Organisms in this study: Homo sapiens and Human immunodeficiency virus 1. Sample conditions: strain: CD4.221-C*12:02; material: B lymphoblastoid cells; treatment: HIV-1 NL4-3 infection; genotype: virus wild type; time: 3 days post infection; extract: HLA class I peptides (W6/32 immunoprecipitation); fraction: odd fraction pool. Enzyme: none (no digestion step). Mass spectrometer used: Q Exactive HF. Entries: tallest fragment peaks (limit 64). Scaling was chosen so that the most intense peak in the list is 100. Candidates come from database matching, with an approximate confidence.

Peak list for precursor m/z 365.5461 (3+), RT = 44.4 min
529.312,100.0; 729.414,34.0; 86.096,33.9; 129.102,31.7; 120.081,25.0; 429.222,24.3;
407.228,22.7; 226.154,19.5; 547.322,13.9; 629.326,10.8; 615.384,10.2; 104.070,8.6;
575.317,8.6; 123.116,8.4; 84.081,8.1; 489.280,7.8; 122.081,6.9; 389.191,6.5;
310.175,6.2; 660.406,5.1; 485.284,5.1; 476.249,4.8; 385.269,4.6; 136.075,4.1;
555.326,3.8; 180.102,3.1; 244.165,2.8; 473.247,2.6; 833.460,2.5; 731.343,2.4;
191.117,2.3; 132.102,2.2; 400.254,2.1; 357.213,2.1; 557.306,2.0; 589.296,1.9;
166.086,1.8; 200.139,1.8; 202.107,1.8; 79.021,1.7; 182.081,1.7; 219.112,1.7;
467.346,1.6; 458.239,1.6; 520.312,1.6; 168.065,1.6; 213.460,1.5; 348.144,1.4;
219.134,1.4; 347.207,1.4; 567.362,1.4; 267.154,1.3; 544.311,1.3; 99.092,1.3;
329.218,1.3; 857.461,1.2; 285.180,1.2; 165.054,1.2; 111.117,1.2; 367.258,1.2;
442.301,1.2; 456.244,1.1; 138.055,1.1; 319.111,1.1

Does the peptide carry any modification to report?
No.

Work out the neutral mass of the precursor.
1093.616 Da [(m/z − 1.00728) × 3].

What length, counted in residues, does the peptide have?
It contains 9 residues.

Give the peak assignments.
182.081	y1 +Y
310.175	y2 +K
407.228	y3 +P
520.312	y4 +L
219.112	b2 +FA
347.207	b3 +K
476.249	b4 +E
575.317	b5 +V
458.239	b4-H2O
557.306	b5-H2O
191.117	a2
547.322	a5
357.213	int KEV
84.081	immonium K-NH3
86.096	immonium L/I
120.081	immonium F
136.075	immonium Y

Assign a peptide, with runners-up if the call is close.
1. FAKEVLPKY 0.99

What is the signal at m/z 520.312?
The peak at m/z 520.312 belongs to y4, i.e. the last 4 residues (LPKY), charge 1+.

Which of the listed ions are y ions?
y1, y2, y3 and y4.